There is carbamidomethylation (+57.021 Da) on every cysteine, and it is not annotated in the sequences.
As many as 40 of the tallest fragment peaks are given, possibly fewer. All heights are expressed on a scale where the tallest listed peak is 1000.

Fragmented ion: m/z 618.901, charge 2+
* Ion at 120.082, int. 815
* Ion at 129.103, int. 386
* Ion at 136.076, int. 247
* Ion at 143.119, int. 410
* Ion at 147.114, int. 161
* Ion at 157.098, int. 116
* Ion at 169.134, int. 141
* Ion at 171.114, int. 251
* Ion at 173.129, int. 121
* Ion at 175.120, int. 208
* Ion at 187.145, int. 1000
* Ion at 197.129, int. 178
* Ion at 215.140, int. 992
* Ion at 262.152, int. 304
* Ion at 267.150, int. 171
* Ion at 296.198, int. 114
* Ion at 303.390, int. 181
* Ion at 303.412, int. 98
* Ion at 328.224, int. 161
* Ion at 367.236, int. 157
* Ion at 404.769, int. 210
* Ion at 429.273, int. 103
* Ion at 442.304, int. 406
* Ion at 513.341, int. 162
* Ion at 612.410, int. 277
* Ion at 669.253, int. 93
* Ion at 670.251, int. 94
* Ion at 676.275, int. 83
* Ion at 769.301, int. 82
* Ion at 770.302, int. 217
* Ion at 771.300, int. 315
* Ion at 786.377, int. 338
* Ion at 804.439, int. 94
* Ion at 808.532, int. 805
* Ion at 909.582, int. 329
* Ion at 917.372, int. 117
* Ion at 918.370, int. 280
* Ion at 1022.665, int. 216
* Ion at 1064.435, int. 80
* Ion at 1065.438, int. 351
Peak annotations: y1-H2O 129.103, int. VA-CO 143.119, y1 147.114, int. VA 171.114, a2 187.145, b2-H2O 197.129, b2 215.140, int. PVV 296.198, b3 328.224, int. PVVA 367.236, y8++ 404.769, b4 429.273, y4 442.304, y5 513.341, y6 612.410, y8 808.532, y9 909.582, y10 1022.665
Plausible peptides: {"TIITPVVAPVVK": "firm, 99%"}
Modifications: none
Theoretical neutral mass: 1235.7853 Da

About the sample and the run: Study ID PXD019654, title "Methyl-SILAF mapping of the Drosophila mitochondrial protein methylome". The analysed material came from Drosophila melanogaster. Digestion was done with trypsin. MS2 fragmentation method: HCD.